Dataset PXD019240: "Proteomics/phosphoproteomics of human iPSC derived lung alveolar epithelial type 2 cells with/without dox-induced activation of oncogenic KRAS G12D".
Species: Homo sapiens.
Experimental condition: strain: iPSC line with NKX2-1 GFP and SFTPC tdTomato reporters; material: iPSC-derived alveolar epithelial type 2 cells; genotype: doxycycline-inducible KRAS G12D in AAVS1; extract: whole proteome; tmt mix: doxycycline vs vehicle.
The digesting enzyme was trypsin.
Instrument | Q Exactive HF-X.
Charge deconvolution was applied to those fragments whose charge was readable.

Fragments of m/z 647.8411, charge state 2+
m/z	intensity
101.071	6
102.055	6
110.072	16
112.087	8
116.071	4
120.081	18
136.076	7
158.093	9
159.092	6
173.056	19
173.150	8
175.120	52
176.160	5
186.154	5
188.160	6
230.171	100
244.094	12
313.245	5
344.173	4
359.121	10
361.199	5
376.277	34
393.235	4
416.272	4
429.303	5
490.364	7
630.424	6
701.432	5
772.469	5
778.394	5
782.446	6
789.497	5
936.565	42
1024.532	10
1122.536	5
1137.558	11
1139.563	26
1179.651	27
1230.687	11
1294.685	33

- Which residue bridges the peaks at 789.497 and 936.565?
  The residue mass of phenylalanine (F) is 147.068, which matches the gap of 147.068.

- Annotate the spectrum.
  y1 175.120
y2 361.199
y4 789.497
y5 936.565
y8 1179.651
b2 173.056
b3 244.094
b4 359.121
y1-NH3 158.093
y2-NH3 344.173
y3-NH3 701.432
y4-NH3 772.469
p 1294.685
imm R-NH3 112.087
imm F 120.081
imm W 159.092
intact tag 230.171

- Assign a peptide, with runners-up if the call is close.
  DGADFAK(+229.16)WR
Chance of being right: 0.99

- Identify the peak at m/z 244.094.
  The identity of the m/z 244.094 peak is b3: the first 3 residues (DGA), charge 1+.

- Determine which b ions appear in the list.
  b2, b3 and b4.